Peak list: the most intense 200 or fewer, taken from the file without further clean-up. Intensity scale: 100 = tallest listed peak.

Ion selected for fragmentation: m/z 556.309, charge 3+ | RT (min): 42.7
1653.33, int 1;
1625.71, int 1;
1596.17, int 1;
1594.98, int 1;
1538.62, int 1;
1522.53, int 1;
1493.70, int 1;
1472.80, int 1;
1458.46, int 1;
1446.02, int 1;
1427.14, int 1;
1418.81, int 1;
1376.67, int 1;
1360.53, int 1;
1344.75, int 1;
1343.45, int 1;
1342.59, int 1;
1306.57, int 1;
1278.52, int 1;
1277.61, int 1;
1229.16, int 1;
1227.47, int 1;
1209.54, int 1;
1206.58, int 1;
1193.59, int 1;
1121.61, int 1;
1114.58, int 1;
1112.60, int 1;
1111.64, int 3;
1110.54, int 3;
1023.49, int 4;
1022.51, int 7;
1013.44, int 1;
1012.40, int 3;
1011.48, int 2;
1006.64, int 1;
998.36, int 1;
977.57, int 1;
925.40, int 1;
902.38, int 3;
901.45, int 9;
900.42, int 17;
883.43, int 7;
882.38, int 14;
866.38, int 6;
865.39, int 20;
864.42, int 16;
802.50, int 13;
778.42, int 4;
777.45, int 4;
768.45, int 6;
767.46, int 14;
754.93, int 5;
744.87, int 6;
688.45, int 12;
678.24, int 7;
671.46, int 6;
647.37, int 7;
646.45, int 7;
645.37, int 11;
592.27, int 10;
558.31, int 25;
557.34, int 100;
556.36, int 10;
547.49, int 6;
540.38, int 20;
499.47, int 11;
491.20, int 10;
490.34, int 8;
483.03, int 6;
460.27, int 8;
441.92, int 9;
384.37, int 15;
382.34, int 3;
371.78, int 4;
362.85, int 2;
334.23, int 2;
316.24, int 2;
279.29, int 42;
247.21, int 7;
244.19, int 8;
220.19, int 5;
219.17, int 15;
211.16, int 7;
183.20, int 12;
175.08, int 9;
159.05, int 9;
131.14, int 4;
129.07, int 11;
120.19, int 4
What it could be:
1. ASSTAKVPASPLPGLDR [0.99]
PTMs: none | Calculated mass: 1665.9050 Da | Cleavages seen: 9 of 16 | Source protein: Serine/threonine-protein kinase MARK2 (Mark2, Q05512) | Residues: 444-460 | Organism: Mus musculus | Residues the ladder does not order: A1-S2, S3-K6, A9-S10, G14-D16
Identified fragments:
131.14	a2
159.05	b2
175.08	y1
279.29	y5++
362.85	b8-H2O++
371.78	b8++
384.37	y7++
441.92	b10-H2O++
460.27	y4
490.34	b11-H2O++
499.47	b11++
645.37	b7
754.93	y15++
767.46	y7
768.45	y7 isotope
900.42	b10
901.45	b10 isotope
925.40	y9
1022.51	y10
1023.49	y10 isotope
1110.54	b12
1121.61	y11

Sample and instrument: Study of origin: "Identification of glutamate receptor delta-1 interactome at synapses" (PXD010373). Taxon: Mus musculus. The study maps proteins that bind the glutamate receptor delta-1 (GluD1) at developing synapses, to explain how it organises inhibitory synapses. GluD1 was immunoprecipitated from synaptic membrane fractions of postnatal day 15 mouse brains in three independent replicates, each compared with a control pull-down using total rabbit IgG. Experimental condition: strain: Swiss; material: brain synaptic membrane fraction; time: postnatal day 15; extract: immunoprecipitation, on-bead tryptic digest. The proteins were cleaved with trypsin. Mass spectrometer: Orbitrap Fusion Lumos. Fragmentation method: HCD. Fragment masses are of low resolution, good to about 0.5 m/z.